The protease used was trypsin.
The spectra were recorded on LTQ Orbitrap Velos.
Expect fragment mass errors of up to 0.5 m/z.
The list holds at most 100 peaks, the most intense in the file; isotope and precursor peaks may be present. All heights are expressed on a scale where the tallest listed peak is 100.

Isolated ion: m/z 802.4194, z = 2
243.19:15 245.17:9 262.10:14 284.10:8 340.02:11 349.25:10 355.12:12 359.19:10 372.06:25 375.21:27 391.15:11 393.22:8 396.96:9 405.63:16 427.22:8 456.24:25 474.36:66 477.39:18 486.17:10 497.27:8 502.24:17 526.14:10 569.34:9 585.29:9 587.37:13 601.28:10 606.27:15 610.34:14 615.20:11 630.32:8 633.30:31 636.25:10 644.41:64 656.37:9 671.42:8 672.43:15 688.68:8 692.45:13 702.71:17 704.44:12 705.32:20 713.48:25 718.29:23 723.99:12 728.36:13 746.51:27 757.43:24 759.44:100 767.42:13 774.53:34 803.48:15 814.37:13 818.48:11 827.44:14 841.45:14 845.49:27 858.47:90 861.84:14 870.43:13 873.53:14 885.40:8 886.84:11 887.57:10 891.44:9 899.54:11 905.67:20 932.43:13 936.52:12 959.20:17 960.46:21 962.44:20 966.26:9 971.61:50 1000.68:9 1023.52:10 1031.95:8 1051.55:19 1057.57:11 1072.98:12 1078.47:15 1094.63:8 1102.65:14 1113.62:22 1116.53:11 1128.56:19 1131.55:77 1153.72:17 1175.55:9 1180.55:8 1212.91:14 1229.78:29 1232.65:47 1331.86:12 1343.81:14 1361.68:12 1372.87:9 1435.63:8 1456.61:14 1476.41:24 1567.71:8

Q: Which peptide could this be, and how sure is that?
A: LEETC[Carbamidomethyl]LVDGIVLDK
ID confidence: 0.99

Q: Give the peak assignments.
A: 262.10 (y2 +DK) | 375.21 (y3 +L) | 474.36 (y4 +V) | 587.37 (y5 +I) | 644.41 (y6 +G) | 759.44 (y7 +D) | 858.47 (y8 +V) | 971.61 (y9 +L) | 1131.55 (y10 +C[Carbamidomethyl]) | 1232.65 (y11 +T) | 1361.68 (y12 +E) | 243.19 (b2 +LE) | 372.06 (b3 +E) | 633.30 (b5 +TC[Carbamidomethyl]) | 845.49 (b7 +LV) | 960.46 (b8 +D) | 245.17 (y2-NH3) | 569.34 (y5-H2O) | 841.45 (y8-NH3) | 1113.62 (y10-H2O) | 615.20 (b5-H2O) | 728.36 (b6-H2O) | 827.44 (b7-H2O) | 718.29 (a6)

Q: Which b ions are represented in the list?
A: b2, b3, b5, b7 and b8.

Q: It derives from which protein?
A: T-complex protein 1 subunit epsilon (CGC20_33865, A0A3S7X5D6), residues 213 to 226.

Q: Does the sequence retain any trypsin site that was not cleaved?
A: No missed cleavages.

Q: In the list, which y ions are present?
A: y2, y3, y4, y5, y6, y7, y8, y9, y10, y11 and y12.